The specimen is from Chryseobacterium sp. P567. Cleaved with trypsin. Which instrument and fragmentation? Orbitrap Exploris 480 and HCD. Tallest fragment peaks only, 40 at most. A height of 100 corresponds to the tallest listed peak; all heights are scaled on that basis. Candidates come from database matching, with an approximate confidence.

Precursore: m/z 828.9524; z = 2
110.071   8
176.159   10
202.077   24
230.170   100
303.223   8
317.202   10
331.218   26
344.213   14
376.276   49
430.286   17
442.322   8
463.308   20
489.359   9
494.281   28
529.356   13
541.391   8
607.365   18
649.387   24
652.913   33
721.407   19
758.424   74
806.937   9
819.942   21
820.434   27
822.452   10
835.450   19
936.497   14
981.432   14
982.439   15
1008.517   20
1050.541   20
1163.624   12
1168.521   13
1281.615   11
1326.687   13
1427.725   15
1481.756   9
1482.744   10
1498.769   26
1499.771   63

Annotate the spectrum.
y1 = 376.28, y2 = 463.31, y3 = 649.39, y5 = 835.45, y6 = 936.50, y7 = 1050.54, y8 = 1163.62, y9 = 1326.69, b1 = 331.22, b2 = 494.28, b3 = 607.37, b4 = 721.41, b5 = 822.45, b7 = 1008.52, a1 = 303.22, precursor-18^2 = 819.94, precursor-17^2 = 820.43, tag ion = 230.17

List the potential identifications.
#1 [TMT6plex]-TYLNTGEWSK[TMT6plex], probability 0.99